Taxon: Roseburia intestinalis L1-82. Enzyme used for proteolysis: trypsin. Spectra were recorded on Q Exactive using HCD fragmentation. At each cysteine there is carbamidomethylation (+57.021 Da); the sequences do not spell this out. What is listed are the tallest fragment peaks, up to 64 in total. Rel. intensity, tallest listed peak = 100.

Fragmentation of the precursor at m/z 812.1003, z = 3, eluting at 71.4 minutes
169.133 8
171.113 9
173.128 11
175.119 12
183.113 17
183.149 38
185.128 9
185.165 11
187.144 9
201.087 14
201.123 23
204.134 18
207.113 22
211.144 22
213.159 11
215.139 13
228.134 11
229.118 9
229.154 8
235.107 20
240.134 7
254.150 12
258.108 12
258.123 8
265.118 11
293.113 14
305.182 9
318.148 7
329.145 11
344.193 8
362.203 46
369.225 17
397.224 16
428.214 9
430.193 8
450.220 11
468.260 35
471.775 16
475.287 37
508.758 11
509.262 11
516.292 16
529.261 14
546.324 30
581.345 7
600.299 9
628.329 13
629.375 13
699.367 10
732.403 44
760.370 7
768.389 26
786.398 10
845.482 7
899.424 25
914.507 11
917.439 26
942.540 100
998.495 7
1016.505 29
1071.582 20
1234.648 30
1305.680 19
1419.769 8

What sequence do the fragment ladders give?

Neutral precursor mass: 2433.279 Da, from m/z 812.1003 at charge 3+.

y ladder as read from the C-terminus, with water plus a proton (19.018) as the base:
y2 204.134: +185.116 = a gap consistent with G + K
y3 305.182: +101.048 = T
y4 362.203: +57.021 = G
y5 475.287: +113.084 = L/I
y6 546.324: +71.037 = A
y7 732.403: +186.079 = W
y8 845.482: +113.079 = L/I
y9 942.540: +97.058 = P
y10 1071.582: +129.042 = E
y11 1234.648: +163.066 = Y
y12 1305.680: +71.032 = A
From the last y ion to the intact peptide (MH+): 1128.61 = a gap of unknown composition

From a start of one proton (1.007), the b ions read from the N-terminal end:
b2 201.123: +200.116 = a gap consistent with L/I + S, or T + V
b? 529.261: +328.138 = a gap of unknown composition
b? 628.329: +99.068 = V
b? 699.367: +71.038 = A
b? 786.398: +87.031 = S
b? 917.439: +131.041 = M
b? 1016.505: +99.066 = V

From b 1016.505, y 1305.680 and the neutral mass: 113.11 = L/I

Combined: <gap 200.116><gap 328.138>VASMVLAYEPLWALGT<gap 185.116>. These steps give only the mass of each gap. L stands for leucine or isoleucine, which have the same mass.

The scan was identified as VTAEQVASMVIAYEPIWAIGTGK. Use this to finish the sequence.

VT weighs 200.116, for the gap of 200.116.
AEQ weighs 328.138, for the gap of 328.138.
GK weighs 185.116, for the gap of 185.116.
Total: 2433.261 Da calculated, 2433.279 Da from the precursor.

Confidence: 0.99
What each peak is: 204.134 -> y2, 305.182 -> y3, 362.203 -> y4, 475.287 -> y5, 546.324 -> y6, 732.403 -> y7, 845.482 -> y8, 942.540 -> y9, 471.775 -> y9^2+, 1071.582 -> y10, 1234.648 -> y11, 1305.680 -> y12, 201.123 -> b2, 529.261 -> b5, 628.329 -> b6, 699.367 -> b7, 786.398 -> b8, 917.439 -> b9, 1016.505 -> b10, 344.193 -> y4-H2O, 183.113 -> b2-H2O, 254.150 -> b3-H2O, 768.389 -> b8-H2O, 899.424 -> b9-H2O, 998.495 -> b10-H2O, 173.128 -> a2, 171.113 -> internal VA, 183.149 -> internal PI-CO, 185.128 -> internal IA, 185.165 -> internal VI-CO, 201.087 -> internal AE, 207.113 -> internal AY-CO, 211.144 -> internal PI, 213.159 -> internal VI, 228.134 -> internal QV, 235.107 -> internal AY, 258.108 -> internal EQ, 258.123 -> internal WA, 265.118 -> internal YE-CO, 293.113 -> internal YE, 318.148 -> internal SMV, 329.145 -> internal AEQ, 397.224 -> internal PIW, 428.214 -> internal AEQV, 430.193 -> internal TAEQ, 468.260 -> internal PIWA, 581.345 -> internal PIWAI